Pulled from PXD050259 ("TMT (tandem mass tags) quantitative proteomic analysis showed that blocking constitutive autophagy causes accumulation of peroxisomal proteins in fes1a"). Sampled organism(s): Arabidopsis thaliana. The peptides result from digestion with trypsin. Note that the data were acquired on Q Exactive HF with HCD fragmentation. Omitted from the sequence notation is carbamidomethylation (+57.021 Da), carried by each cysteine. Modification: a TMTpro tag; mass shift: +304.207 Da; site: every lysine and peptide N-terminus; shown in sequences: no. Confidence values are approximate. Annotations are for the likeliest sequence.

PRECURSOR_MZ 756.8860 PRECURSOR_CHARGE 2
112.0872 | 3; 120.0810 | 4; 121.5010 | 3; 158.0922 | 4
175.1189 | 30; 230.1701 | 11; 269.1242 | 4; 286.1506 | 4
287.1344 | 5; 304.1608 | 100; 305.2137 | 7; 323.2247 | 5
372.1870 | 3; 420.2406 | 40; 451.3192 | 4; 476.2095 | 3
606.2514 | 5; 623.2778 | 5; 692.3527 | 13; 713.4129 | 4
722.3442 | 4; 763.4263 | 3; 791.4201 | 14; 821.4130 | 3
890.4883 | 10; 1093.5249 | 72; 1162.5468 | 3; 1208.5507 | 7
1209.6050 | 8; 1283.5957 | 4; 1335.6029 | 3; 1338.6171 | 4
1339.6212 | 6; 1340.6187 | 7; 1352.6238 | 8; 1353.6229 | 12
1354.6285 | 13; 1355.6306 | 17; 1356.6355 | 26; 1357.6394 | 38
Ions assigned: y1+ +R = 175.12 | y2+ +E = 304.16 | y4+ +GD = 476.21 | y5+ +F = 623.28 | y6+ +V = 722.34 | y7+ +V = 821.41 | y10+ +GSQ = 1093.52 | b1+ +N[Deamidated] = 420.24 | b4+ +GSQ = 692.35 | b5+ +V = 791.42 | b6+ +V = 890.49 | b9+ +FGD = 1209.61 | y1-NH3+ = 158.09 | y2-H2O+ = 286.15 | y2-NH3+ = 287.13 | y5-NH3+ = 606.25 | a5+ = 763.43 | internal GSQV = 372.19 | immonium R-NH3 = 112.09 | immonium F = 120.08 | whole tag = 305.21
Putative peptide: N[Deamidated]GSQVVFGDER
Confidence: 99%
Competing matches: none in contention
Molecular formula: C58[13C]7H102N16[15N]2O23
Calculated mass: 1511.7541 Da
Matched intensity: 66%
Order not shown by the fragments: G2-Q4, G8-D9